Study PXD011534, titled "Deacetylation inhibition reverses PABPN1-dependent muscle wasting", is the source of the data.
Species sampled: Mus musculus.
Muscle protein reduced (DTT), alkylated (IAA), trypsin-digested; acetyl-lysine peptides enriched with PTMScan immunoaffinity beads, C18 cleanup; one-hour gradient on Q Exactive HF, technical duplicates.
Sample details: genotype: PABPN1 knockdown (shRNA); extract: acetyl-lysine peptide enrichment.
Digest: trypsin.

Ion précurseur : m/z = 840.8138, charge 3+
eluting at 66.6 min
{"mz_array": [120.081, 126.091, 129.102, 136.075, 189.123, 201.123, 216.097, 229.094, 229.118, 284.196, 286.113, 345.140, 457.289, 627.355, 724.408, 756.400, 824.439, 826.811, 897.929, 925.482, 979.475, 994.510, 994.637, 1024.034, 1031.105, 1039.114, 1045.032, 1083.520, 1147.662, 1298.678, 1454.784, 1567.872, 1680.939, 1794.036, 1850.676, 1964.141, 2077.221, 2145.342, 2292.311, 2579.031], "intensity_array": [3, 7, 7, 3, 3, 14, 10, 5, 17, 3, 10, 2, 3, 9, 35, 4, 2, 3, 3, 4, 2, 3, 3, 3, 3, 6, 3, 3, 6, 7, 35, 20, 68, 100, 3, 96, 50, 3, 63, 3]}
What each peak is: 126.091 = K(ac)-NH3 immonium, 136.075 = Y immonium, 201.123 = a2, 216.097 = internal SQ, 229.118 = b2, 284.196 = internal LK[+42.0106], 345.140 = internal ESQ, 627.355 = y6, 724.408 = y7, 925.482 = y9, 1039.114 = y18++, 1298.678 = y12, 1454.784 = y13, 1567.872 = y14, 1680.939 = y15, 1794.036 = y16, 1964.141 = y17, 2077.221 = y18, 2292.311 = y20
Candidate: VESQLK[+42.0106]ILIRPLYSNPPLNGAR
Reliability: very high
Molecular formula: C114H190N32O32; Calculated mass: 2519.4224 Da; Bond coverage: 11 of 21; From protein: Aspartate aminotransferase, mitochondrial (Got2, P05202); Position in protein: 304-325; Organism: Mus musculus; Order not fixed by the main ion series: V1-E2, S3-Q4, P11-Y13, S14-N15, P17-R22